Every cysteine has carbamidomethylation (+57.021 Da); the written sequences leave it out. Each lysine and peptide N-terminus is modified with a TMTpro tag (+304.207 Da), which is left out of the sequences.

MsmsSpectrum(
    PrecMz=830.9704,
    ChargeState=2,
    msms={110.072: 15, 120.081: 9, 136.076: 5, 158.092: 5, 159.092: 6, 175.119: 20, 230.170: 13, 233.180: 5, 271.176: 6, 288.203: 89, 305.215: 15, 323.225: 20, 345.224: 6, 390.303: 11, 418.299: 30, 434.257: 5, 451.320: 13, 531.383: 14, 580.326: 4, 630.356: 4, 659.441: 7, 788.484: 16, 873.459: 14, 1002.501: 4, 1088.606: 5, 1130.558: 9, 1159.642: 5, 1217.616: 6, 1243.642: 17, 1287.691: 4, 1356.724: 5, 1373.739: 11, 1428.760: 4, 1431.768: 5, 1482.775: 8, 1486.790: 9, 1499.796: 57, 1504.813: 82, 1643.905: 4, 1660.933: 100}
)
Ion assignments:
175.119: y1 +R
288.203: y2 +L
873.459: y7
1002.501: y8 +E
1130.558: y9 +Q
1243.642: y10 +I
418.299: b1 +L
531.383: b2 +I
659.441: b3 +Q
788.484: b4 +E
1088.606: b6 +WN
1159.642: b7 +A
1373.739: b9 +VD
158.092: y1-NH3
271.176: y2-NH3
1356.724: b9-NH3
390.303: a1
1660.933: p
159.092: imm. W
305.215: intact tag
Leading candidate: LIQEWNAVDLR, 99%
Formula: C69[13C]7H122N18[15N]2O21; Calculated monoisotopic mass: 1659.9269 Da; Precursor error: -0.4 ppm; Bonds covered: 8 of 10; From protein: Bifunctional UDP-N-acetylglucosamine 2-epimerase/N-acetylmannosamine kinase (GNE, A0A9F5MXT7); Taxon: Python bivittatus; Precursor neutral mass: 1659.926 Da

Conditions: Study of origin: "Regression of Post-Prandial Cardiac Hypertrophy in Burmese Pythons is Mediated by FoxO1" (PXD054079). The sample is from Python bivittatus. Digestion protease: trypsin. The data come from Q Exactive HF-X. Multiply charged fragments may be listed at their singly charged m/z, since the data were charge-deconvoluted.